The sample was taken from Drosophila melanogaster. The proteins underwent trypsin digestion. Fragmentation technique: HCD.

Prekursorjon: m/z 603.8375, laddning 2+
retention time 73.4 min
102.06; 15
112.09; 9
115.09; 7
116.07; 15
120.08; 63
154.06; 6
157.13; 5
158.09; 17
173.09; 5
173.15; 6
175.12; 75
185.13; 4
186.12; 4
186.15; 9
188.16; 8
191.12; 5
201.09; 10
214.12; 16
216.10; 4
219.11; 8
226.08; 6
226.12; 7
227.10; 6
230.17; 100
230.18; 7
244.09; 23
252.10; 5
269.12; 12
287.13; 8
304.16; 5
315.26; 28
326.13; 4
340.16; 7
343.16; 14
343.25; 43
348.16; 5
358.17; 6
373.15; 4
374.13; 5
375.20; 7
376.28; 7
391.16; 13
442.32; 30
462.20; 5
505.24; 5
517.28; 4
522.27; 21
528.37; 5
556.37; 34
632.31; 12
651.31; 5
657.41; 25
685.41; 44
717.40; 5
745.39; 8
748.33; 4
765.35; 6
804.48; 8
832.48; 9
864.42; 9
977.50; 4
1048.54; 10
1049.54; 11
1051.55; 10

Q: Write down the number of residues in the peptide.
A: The peptide has 8 residues.

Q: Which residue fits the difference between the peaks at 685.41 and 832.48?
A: Gap: 147.07 | Match: phenylalanine (F) | Residue mass: 147.07

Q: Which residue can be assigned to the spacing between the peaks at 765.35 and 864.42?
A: Here the gap is 99.07, a match for valine (V) with its residue mass of 99.07.

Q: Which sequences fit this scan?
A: [+229.1629]-LVNEFAER
Estimated confidence: very high, 99%

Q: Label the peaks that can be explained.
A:
m/z 175.12: y1+
m/z 304.16: y2+
m/z 375.20: y3+
m/z 522.27: y4+
m/z 651.31: y5+
m/z 765.35: y6+
m/z 864.42: y7+
m/z 343.25: b1+
m/z 442.32: b2+
m/z 556.37: b3+
m/z 685.41: b4+
m/z 832.48: b5+
m/z 158.09: y1-NH3+
m/z 287.13: y2-NH3+
m/z 358.17: y3-NH3+
m/z 505.24: y4-NH3+
m/z 748.33: y6-NH3+
m/z 315.26: a1+
m/z 528.37: a3+
m/z 657.41: a4+
m/z 804.48: a5+
m/z 173.09: AE-CO internal
m/z 186.12: VN-CO internal
m/z 191.12: FA-CO internal
m/z 201.09: AE internal
m/z 214.12: VN internal
m/z 216.10: NE-CO internal
m/z 219.11: FA internal
m/z 226.08: NE-H2O internal
m/z 244.09: NE internal
m/z 343.16: VNE internal
m/z 348.16: EFA internal
m/z 373.15: NEF-H2O internal
m/z 391.16: NEF internal
m/z 462.20: NEFA internal
m/z 102.06: Imm-E
m/z 112.09: Imm-R-NH3
m/z 120.08: Imm-F
m/z 230.17: whole tag

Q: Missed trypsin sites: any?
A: Count: 0.